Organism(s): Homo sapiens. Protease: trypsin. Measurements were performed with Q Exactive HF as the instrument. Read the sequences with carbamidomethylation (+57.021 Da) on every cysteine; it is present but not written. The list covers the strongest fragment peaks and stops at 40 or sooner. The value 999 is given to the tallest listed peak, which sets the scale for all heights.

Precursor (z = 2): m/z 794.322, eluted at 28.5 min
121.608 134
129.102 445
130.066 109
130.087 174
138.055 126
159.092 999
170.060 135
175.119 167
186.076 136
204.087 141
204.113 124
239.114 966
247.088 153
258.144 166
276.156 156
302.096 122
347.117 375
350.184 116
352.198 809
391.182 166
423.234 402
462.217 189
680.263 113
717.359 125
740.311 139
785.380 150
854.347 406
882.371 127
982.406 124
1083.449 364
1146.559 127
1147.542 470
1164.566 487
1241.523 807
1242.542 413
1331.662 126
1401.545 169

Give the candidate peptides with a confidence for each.
#1 WCGTTQNYDADQ(+0.98)K: 0.99

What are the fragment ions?
y1-H2O+ 129.10, y1-NH3+ 130.09, immonium W 159.09, y2-H2O+ 258.14, y2+ 276.16, int. DAD 302.10, b2+ 347.12, y3+ 391.18, y4+ 462.22, y6+ 740.31, y7+ 854.35, y8+ 982.41, y9+ 1083.45, y11+ 1241.52, y12+ 1401.55

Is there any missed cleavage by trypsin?
Zero missed sites.

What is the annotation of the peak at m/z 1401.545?
Ion y12+ is the peak at m/z 1401.545: the last 12 residues (CGTTQNYDADQK), charge 1+.